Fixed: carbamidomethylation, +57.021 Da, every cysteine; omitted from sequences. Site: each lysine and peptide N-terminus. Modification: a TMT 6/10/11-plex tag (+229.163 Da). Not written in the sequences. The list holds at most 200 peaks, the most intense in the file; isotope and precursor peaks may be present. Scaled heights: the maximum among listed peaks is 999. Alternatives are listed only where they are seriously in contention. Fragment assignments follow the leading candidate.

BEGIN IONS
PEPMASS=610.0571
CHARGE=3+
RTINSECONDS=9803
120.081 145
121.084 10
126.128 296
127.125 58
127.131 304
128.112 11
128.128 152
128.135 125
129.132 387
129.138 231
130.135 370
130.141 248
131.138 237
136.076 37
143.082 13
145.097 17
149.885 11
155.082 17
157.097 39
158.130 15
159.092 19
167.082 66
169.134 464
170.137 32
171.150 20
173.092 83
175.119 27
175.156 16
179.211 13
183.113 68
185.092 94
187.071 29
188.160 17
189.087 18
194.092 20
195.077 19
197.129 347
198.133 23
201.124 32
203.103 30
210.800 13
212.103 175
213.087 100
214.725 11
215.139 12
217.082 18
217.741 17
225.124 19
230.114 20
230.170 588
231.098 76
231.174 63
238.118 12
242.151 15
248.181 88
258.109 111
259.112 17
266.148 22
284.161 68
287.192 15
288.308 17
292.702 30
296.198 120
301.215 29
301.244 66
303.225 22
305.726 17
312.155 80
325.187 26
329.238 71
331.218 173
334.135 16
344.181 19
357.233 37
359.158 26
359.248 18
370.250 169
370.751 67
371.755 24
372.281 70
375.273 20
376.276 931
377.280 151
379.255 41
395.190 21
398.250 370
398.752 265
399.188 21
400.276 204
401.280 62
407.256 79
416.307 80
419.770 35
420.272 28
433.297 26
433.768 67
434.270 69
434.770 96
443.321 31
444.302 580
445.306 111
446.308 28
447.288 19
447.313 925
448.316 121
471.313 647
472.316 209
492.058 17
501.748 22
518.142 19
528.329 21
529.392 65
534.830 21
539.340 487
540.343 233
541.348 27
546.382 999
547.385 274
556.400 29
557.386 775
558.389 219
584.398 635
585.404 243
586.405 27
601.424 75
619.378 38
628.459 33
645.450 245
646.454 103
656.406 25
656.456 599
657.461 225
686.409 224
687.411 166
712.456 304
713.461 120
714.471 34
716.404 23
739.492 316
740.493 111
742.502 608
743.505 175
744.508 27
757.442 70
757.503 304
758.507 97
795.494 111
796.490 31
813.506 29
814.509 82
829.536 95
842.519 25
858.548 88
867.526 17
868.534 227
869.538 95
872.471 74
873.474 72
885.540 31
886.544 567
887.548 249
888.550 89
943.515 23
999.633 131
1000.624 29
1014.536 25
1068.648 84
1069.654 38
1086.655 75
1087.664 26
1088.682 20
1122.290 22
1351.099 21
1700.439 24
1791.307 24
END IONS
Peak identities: [(126.128, "tag reporter"), (127.125, "tag reporter"), (127.131, "tag reporter"), (128.128, "tag reporter"), (128.135, "tag reporter"), (129.132, "tag reporter"), (129.138, "tag reporter"), (130.135, "tag reporter"), (130.141, "tag reporter"), (131.138, "tag reporter"), (157.097, "internal-SP-CO"), (167.082, "internal-SP-H2O"), (169.134, "internal-PV-CO"), (170.137, "internal-PV-CO+i"), (183.113, "internal-VT-H2O"), (185.092, "internal-SP"), (197.129, "internal-PV"), (198.133, "internal-PV+i"), (201.124, "internal-VT"), (203.103, "internal-TE-CO"), (213.087, "internal-TE-H2O"), (230.170, "intact tag"), (231.098, "internal-TE"), (231.174, "intact tag+i"), (266.148, "internal-SPV-H2O"), (284.161, "internal-SPV"), (296.198, "internal-PVV"), (303.225, "a1"), (331.218, "b1"), (344.181, "internal-TEL"), (359.248, "y1-NH3"), (376.276, "y1"), (377.280, "y1+i"), (416.307, "a2"), (444.302, "b2"), (445.306, "b2+i"), (446.308, "b2+2i"), (447.313, "y2"), (448.316, "y2+i"), (529.392, "a3"), (546.382, "y3"), (547.385, "y3+i"), (557.386, "b3"), (558.389, "b3+i"), (628.459, "a4"), (645.450, "y4"), (646.454, "y4+i"), (656.456, "b4"), (657.461, "b4+i"), (739.492, "b5-H2O"), (740.493, "b5-H2O+i"), (742.502, "y5"), (743.505, "y5+i"), (744.508, "y5+2i"), (757.503, "b5"), (758.507, "b5+i"), (829.536, "y6"), (858.548, "a6"), (868.534, "b6-H2O"), (869.538, "b6-H2O+i"), (886.544, "b6"), (887.548, "b6+i"), (888.550, "b6+2i"), (999.633, "b7"), (1068.648, "b8-H2O"), (1069.654, "b8-H2O+i"), (1086.655, "b8"), (1087.664, "b8+i")]
First choice: TIIVTELSPVVAK (confidence 0.99)
Theoretical neutral mass: 1827.1487 Da
Share of listed intensity explained: 66%
Bonds covered: 12 of 12
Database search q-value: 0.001
Protein match: Cell adhesion molecule CEACAM1 (CEACAM1, P13688)
Organism: Homo sapiens
Neutral mass: 1827.149 Da
Stretches of unproven order: none

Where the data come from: The sample was taken from Homo sapiens. Experimental condition: material: lung tissue; clinical group: never-smoker lung adenocarcinoma without EGFR or ALK alteration; extract: tryptic peptides, high-pH reversed-phase fraction, global proteome; fraction: 19. Proteolysis was carried out with trypsin. Instrument = Q Exactive; fragmentation = HCD.